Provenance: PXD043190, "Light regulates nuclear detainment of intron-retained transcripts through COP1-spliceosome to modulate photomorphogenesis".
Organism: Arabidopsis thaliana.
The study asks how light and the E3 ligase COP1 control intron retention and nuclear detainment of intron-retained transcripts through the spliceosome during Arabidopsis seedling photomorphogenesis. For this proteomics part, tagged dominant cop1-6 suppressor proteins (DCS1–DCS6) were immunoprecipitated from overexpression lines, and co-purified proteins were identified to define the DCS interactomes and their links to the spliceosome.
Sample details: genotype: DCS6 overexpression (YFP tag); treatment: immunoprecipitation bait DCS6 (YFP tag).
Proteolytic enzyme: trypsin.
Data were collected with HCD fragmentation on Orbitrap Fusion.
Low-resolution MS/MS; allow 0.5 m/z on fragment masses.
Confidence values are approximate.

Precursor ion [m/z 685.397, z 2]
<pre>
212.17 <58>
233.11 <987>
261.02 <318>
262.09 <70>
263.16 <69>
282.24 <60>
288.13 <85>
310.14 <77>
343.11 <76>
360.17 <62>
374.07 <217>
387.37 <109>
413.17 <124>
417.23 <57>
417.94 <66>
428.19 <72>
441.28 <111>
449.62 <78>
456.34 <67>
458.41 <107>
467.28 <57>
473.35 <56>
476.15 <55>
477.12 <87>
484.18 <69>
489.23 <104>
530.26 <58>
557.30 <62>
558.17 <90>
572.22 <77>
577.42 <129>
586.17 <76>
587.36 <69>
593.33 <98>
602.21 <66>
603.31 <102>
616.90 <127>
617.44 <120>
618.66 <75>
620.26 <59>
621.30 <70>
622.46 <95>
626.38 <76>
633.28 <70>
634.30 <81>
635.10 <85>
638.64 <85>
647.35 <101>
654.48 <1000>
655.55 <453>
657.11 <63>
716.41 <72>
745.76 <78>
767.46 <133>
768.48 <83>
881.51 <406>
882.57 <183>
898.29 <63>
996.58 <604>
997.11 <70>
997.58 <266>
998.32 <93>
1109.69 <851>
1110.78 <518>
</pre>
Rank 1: M[Oxidation]ILDNLPVAVLR 0.99
Molecular formula: C61H108N16O17S
Calculated mass: 1368.7799 Da
Share of listed intensity explained: 65%
Backbone bonds with an ion: 9 of 11
Termini: one end was not made by the enzyme
Order not fixed by the main ion series: M1-I2, L11-R12
Labelled peaks: 233.11: a(2); 261.02: b(2); 288.13: y(2); 374.07: b(3); 387.37: y(3); 441.28: y(4)-NH3 or y(8) 2+; 458.41: y(4); 489.23: b(4); 557.30: y(5); 586.17: b(5)-NH3; 603.31: b(5); 654.48: y(6); 655.55: y(6) isotope; 716.41: b(6); 767.46: y(7); 768.48: y(7) isotope; 881.51: y(8); 882.57: y(8) isotope; 996.58: y(9); 1109.69: y(10); 1110.78: y(10) isotope